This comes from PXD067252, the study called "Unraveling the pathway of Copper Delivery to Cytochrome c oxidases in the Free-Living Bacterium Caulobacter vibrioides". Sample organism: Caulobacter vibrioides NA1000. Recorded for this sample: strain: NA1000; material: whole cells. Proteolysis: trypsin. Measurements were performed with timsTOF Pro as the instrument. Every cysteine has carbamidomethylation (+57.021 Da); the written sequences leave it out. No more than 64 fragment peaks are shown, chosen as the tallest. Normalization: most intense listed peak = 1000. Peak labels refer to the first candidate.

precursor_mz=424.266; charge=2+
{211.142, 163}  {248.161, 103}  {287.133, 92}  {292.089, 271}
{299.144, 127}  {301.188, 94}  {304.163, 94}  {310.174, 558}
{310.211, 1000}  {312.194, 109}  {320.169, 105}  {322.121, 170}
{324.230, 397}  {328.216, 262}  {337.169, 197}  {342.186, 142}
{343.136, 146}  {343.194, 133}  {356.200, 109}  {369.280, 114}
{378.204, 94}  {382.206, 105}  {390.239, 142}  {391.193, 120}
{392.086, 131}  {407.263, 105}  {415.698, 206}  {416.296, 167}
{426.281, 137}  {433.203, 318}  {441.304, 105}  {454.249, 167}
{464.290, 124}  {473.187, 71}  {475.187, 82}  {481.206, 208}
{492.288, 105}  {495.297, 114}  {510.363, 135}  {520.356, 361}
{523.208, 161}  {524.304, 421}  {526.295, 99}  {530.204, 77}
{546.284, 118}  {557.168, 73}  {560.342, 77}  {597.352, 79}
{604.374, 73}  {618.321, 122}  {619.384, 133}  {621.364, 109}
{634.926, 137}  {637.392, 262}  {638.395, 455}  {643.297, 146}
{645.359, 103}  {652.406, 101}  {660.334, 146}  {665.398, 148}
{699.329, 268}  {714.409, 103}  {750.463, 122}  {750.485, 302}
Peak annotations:
y(2) 310.174
y(4) 524.304
b(3) 324.230
b(5)-H2O 520.356
y(6) 750.485
y(5) 637.392
b(2) 211.142
y(5)-H2O 619.384
b(4)-H2O 407.263
int. LLTL 441.304
Peptide call: PLLTLYK
Confidence: good, 95%
Molecular formula: C42H70N8O10
Calculated mass: 846.5215 Da
Explained intensity: 25%
Bond coverage: 4 of 6
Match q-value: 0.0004
Protein's organism: Caulobacter vibrioides
Order not fixed by the main ion series: T4-L5, Y6-K7